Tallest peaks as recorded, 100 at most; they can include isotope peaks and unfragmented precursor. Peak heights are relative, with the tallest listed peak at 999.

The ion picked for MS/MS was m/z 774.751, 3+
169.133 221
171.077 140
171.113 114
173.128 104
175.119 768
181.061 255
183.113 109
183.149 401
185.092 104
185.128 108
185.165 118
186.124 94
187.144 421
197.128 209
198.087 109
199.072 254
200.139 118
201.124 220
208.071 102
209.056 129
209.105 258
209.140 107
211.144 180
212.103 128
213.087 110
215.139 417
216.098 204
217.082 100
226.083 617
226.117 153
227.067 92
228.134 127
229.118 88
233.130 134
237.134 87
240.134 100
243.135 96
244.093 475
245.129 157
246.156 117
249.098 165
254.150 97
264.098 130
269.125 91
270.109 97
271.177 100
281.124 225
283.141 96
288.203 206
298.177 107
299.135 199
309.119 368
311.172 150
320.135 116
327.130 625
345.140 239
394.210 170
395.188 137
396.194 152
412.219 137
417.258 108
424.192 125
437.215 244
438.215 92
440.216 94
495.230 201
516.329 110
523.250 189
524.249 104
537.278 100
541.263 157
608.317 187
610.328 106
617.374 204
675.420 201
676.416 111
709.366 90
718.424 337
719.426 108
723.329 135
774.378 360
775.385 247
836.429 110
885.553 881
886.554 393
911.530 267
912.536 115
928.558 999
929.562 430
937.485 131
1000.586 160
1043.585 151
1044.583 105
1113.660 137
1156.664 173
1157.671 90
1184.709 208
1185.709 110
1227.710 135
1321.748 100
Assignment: ENTLTLGTQHALDPLTTVK(+43.01)AR
Assignment confidence: highly likely
Modifications: carbamylation on K19 | Formula: C99H168N30O34 | Order not shown by the fragments: E1-N2, L4-H10, P14-L15
Marked peaks: 175.119 [y1+], 216.098 [a2+], 226.083 [b2-H2O+], 227.067 [b2-NH3+], 244.093 [b2+], 246.156 [y2+], 327.130 [b3-H2O+], 345.140 [b3+], 417.258 [y3+], 424.192 [internal GTQH], 437.215 [internal HALD], 438.215 [internal HALD iso1], 440.216 [b4-H2O+], 516.329 [y4+], 541.263 [b5-H2O+], 617.374 [y5+], 718.424 [y6+], 719.426 [y6+ iso1], 911.530 [y8-NH3+], 912.536 [y8-NH3+ iso1], 928.558 [y8+], 929.562 [y8+ iso1], 1043.585 [y9+], 1044.583 [y9+ iso1], 1156.664 [y10+], 1157.671 [y10+ iso1], 1227.710 [y11+]

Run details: Protease used: trypsin. For these spectra the fragmentation method was HCD.